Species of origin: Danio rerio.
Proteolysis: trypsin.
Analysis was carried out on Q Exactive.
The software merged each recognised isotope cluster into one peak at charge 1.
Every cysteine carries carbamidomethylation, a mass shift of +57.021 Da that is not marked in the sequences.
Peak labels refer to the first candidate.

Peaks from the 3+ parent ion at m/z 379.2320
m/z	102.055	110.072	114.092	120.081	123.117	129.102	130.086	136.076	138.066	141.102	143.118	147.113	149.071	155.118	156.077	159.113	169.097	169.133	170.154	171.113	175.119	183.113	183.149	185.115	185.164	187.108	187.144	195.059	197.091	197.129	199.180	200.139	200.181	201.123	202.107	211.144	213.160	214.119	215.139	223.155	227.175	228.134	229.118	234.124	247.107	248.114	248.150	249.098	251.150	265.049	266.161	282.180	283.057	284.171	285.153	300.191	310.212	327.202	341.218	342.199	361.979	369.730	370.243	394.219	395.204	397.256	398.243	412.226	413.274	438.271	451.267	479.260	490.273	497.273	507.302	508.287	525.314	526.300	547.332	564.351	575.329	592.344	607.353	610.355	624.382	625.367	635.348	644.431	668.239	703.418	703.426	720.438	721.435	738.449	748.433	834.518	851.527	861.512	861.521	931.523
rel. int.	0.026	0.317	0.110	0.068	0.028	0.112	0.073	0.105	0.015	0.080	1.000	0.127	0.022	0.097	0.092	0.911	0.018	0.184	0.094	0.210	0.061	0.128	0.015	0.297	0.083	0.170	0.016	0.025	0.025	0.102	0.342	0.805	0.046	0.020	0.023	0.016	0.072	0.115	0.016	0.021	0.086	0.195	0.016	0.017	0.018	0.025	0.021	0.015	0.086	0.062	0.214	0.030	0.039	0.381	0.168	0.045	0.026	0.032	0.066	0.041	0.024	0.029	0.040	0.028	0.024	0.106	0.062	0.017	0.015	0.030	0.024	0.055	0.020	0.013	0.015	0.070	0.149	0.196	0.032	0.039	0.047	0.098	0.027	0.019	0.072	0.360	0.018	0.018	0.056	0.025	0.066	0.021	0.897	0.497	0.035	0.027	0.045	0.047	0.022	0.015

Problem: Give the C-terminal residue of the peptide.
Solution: K, that is, lysine.

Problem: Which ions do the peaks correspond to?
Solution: 147.113 y1, 284.171 y2, 397.256 y3, 526.300 y4, 625.367 y5, 738.449 y6, 369.730 y6²⁺, 851.527 y7, 171.113 b2, 285.153 b3, 398.243 b4, 129.102 y1-H2O, 130.086 y1-NH3, 266.161 y2-H2O, 508.287 y4-H2O, 607.353 y5-H2O, 720.438 y6-H2O, 143.118 a2, 370.243 a4, 185.164 int(LV-CO), 199.180 int(IL-CO), 200.139 int(NI-CO), 201.123 int(VE-CO), 213.160 int(LV), 214.119 int(VN), 223.155 int(LH-CO), 227.175 int(IL), 228.134 int(NI), 229.118 int(VE), 251.150 int(LH), 327.202 int(VNI), 341.218 int(NIL), 479.260 int(VELH), 102.055 imm. E, 110.072 imm. H, 200.181 int(IL-CO) 13C

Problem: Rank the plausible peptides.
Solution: AVNILVELHK (0.99)

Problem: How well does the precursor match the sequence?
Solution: Theory gives m/z 379.2326; the error is then -1.7 ppm.

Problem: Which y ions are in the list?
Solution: y1, y2, y3, y4, y5, y6 and y7.

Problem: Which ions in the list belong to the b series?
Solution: b2, b3 and b4.

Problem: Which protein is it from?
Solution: Direct IAP-binding protein with low pI (diablob, A7E270), residues 108 to 117.